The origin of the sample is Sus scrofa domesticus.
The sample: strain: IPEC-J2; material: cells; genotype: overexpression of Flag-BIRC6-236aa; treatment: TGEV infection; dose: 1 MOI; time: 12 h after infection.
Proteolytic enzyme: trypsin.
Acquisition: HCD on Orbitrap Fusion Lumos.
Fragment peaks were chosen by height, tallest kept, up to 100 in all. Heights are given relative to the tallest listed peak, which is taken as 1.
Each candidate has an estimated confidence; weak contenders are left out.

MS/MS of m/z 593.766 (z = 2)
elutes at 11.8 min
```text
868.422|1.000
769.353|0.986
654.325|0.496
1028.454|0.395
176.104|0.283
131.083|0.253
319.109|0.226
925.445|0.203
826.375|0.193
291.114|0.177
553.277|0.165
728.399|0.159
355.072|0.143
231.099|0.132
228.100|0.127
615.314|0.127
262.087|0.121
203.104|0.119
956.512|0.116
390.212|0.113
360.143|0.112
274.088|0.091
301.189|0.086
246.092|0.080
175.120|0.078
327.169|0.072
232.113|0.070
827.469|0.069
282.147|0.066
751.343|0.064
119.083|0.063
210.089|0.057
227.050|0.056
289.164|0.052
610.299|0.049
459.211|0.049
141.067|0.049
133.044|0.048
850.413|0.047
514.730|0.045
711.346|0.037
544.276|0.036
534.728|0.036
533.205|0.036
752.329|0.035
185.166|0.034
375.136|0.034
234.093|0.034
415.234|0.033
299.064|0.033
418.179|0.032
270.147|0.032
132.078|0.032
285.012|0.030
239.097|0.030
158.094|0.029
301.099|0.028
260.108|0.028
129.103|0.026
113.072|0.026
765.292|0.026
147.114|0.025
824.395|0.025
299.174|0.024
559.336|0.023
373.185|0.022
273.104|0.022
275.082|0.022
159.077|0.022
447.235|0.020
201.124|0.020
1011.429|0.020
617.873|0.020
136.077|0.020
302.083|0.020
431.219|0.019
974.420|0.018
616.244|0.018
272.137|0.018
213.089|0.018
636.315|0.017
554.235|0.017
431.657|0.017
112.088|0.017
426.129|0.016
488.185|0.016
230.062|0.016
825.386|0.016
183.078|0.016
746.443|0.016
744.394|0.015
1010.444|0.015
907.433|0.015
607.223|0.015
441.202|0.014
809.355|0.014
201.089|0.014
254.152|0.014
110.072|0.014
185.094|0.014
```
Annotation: {"175.120": "y1 +R", "289.164": "y2 +N", "390.212": "y3 +T", "553.277": "y4 +Y", "654.325": "y5 +T", "769.353": "y6 +D", "868.422": "y7 +V", "1028.454": "y8 +C[+57.0215]", "514.730": "y8 2+", "159.077": "b1 +[+57.0215]-T", "319.109": "b2 +C[+57.0215]", "418.179": "b3 +V", "533.205": "b4 +D", "158.094": "y1-NH3", "272.137": "y2-NH3", "373.185": "y3-NH3", "636.315": "y5-H2O", "751.343": "y6-H2O", "752.329": "y6-NH3", "850.413": "y7-H2O", "1010.444": "y8-H2O", "1011.429": "y8-NH3", "301.099": "b2-H2O", "616.244": "b5-H2O", "131.083": "a1", "291.114": "a2", "232.113": "int. C[+57.0215]V-CO", "260.108": "int. C[+57.0215]V", "375.136": "int. C[+57.0215]VD", "112.088": "Imm-R-NH3", "133.044": "Imm-C(cam)", "136.077": "Imm-Y"}
Proposed peptides: {"[+57.0215]-TC[+57.0215]VDTYTNR": "85%"}
Chemical formula: C47H75N15O19S | Bonds covered: 8 of 8 | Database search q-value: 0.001